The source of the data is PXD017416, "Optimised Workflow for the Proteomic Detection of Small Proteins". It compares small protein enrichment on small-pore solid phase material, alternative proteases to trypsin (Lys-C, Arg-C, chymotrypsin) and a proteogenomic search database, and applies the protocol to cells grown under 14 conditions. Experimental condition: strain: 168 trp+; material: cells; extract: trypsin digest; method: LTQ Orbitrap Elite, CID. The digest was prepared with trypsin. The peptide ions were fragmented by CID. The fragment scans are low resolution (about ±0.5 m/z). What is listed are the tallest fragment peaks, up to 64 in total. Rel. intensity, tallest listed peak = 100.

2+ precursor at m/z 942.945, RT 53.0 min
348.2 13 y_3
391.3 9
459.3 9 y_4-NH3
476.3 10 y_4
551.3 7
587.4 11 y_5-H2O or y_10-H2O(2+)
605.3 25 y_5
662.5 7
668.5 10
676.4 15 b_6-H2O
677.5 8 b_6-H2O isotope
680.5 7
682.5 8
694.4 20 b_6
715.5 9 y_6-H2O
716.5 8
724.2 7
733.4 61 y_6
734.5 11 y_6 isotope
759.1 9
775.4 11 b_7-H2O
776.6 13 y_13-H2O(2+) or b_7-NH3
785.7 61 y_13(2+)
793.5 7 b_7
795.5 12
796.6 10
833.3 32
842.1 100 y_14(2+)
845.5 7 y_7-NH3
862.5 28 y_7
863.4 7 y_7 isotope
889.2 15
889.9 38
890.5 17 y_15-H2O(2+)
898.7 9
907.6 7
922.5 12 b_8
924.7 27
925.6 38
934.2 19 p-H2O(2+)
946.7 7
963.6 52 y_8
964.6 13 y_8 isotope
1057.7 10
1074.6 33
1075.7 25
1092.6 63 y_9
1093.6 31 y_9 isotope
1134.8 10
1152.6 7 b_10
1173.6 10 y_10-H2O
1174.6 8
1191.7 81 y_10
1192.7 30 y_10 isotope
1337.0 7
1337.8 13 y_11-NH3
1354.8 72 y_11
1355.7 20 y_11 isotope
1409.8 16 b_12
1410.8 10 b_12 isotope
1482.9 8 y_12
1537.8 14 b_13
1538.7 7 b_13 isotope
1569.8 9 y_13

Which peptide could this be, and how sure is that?
SDISQYVETEKEQSNK
Confidence: very high

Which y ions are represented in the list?
y3, y4, y5, y6, y7, y8, y9, y10, y11, y12, y13 and y14.

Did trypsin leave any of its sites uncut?
Number missed: 1, directly after K11.